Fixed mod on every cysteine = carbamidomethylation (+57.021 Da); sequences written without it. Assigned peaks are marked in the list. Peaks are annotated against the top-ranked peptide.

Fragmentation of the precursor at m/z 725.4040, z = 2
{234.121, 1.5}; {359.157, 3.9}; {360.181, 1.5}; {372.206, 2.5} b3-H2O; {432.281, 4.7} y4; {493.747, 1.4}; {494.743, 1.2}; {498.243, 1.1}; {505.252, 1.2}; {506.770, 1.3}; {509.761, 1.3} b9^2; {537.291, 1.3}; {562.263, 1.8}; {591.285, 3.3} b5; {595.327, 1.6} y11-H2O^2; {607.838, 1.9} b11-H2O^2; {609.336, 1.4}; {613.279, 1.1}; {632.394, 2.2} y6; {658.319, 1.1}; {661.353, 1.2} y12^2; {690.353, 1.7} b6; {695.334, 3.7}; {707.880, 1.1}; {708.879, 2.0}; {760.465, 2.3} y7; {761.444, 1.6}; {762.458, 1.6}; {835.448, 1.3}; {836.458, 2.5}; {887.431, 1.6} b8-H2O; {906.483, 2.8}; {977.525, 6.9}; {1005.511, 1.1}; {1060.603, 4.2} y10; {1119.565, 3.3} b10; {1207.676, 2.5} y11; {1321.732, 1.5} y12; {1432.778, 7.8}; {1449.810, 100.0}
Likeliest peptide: KNFNSVQSITLAK
How sure: high
Molecular formula: C64H108N18O20
Precursor error: -3.6 ppm
Cleavages seen: 8 of 12
From protein: Quinol:cytochrome c oxidoreductase iron-sulfur protein (SAMN05444388_101280, A0A1M5G6W1)
Protein positions: 671-683
Precursor neutral mass: 1448.793 Da

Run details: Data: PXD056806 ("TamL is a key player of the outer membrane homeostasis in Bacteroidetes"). The sample is from Flavobacterium johnsoniae. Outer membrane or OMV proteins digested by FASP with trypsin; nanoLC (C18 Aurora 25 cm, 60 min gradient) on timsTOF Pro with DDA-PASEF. Proteins were cut into peptides with trypsin. Instrument = timsTOF Pro.